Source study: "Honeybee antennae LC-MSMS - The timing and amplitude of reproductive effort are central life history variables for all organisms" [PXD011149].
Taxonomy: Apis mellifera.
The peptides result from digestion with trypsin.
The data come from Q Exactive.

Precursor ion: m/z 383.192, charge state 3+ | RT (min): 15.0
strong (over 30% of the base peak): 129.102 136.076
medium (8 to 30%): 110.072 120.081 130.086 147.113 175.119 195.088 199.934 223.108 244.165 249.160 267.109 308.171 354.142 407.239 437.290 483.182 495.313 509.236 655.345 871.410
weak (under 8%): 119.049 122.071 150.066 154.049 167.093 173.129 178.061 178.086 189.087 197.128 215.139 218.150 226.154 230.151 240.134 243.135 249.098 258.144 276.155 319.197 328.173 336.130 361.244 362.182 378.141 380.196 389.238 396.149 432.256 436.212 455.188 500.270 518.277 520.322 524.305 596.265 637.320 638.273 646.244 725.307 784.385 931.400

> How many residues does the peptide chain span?
It contains 9 residues.

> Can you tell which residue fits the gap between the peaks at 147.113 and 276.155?
Difference 129.042, in line with glutamate (E) (residue mass 129.043).

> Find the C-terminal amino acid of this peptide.
K = lysine.

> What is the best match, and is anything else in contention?
LYSEHELEK
ID confidence: 99%

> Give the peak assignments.
136.076 → imm Y
129.102 → y1-18
147.113 → y1
110.072 → imm H
130.086 → y1-17
483.182 → SEHE internal
267.109 → EH internal
249.160 → a2
655.345 → y5
871.410 → y7
354.142 → SEH internal
509.236 → y8-17^2+
362.182 → HEL-18 internal
518.277 → y4
249.098 → EH-18 internal
215.139 → EL-28 internal
258.144 → y2-18
396.149 → EHE internal
389.238 → y3
328.173 → y5^2+
276.155 → y2
378.141 → EHE-18 internal
380.196 → HEL internal
436.212 → y7^2+
500.270 → y4-18
637.320 → y5-18
336.130 → SEH-18 internal
784.385 → y6
243.135 → EL internal

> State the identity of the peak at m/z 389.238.
Ion: y3. m/z: 389.238. Corresponds to the last 3 residues (LEK), charge 1+.

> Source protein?
glutamate dehydrogenase [NAD(P)(+)] (409253, A0A7M7ILW7), residues 187 to 195.